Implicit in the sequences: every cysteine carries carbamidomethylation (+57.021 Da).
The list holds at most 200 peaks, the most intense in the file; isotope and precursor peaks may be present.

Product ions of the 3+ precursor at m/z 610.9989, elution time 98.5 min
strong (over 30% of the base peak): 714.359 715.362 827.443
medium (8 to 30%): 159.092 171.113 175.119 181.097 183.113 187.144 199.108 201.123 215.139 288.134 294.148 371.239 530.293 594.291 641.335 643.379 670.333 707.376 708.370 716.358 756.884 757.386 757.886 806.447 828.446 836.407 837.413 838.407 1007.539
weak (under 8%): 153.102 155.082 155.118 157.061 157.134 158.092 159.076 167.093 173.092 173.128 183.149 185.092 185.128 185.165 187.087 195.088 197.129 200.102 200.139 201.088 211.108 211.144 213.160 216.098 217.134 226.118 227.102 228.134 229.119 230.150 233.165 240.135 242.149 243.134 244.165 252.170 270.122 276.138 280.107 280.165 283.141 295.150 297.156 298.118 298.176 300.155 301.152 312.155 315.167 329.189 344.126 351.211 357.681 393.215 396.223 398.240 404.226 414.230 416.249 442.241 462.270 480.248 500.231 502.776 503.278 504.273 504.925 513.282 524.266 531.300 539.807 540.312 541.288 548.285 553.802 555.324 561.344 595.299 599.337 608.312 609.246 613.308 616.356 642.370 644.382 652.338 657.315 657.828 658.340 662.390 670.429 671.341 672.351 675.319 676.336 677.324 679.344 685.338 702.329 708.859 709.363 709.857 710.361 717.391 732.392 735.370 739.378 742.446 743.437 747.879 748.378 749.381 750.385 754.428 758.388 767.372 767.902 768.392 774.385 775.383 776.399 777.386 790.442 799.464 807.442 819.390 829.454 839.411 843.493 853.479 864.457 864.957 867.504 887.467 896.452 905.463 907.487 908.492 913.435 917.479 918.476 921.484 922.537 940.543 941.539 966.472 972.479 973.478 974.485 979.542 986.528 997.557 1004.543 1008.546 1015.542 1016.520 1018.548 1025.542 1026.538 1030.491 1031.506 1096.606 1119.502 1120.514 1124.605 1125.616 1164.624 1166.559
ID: TLRPMDLPTVINSVM[+15.9949]K
Confidence: very high, 99%
Alternatives: none
Modifications: oxidation on M15; Chemical formula: C79H139N21O24S2; Mass error: +0.3 ppm; Intensity explained: 41%; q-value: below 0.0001; Order not shown by the fragments: T1-L2, P4-M5, M15-K16
Identified fragments: 187.144 is a2; 197.129 is b2-H2O; 215.139 is b2; 230.150 is y2-CH4SO; 276.138 is y2-H2O; 280.165 is internal-PTV-H2O; 283.141 is internal-NSV-H2O; 294.148 is y2; 295.150 is y2 13C; 297.156 is internal-INS-H2O; 298.176 is internal-PTV; 301.152 is internal-NSV; 315.167 is internal-INS; 344.126 is internal-PMD; 357.681 is b6 2+; 371.239 is b3; 393.215 is y3; 414.230 is b7 2+; 416.249 is y4-CH4SO; 480.248 is y4; 500.231 is internal-RPMD; 502.776 is y9 2+; 503.278 is y9 2+ 13C; 504.273 is b9-H2O 2+; 530.293 is y5-CH4SO; 531.300 is y5-CH4SO 13C; 553.802 is b10-H2O 2+; 594.291 is y5; 595.299 is y5 13C; 599.337 is b5; 608.312 is y11-NH3 2+; 643.379 is y6-CH4SO; 644.382 is y6-CH4SO 13C; 707.376 is y6; 714.359 is b6; 715.362 is b6 13C; 742.446 is y7-CH4SO; 806.447 is y7; 827.443 is b7; 828.446 is b7 13C; 829.454 is b7 13C2; 843.493 is y8-CH4SO; 907.487 is y8; 908.492 is y8 13C; 940.543 is y9-CH4SO; 941.539 is y9-CH4SO 13C; 986.528 is y9-H2O; 1004.543 is y9; 1007.539 is b9-H2O; 1008.546 is b9-H2O 13C; 1025.542 is b9; 1026.538 is b9 13C; 1124.605 is b10; 1125.616 is b10 13C
Probably co-isolated: EWPTWRPTPEMIER/3 at m/z 609.97, with 175.119 is y1; 548.285 is y4; 677.324 is y5; 774.385 is y6; 972.479 is y8

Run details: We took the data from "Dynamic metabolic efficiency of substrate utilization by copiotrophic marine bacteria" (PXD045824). The study covers Alteromonas macleodii and Ruegeria pomeroyi DSS-3. Conditions of this sample: strain: DSS-3; material: cells; medium: glucose + acetate. Proteins were digested with trypsin. Mass spectrometer: Orbitrap Fusion.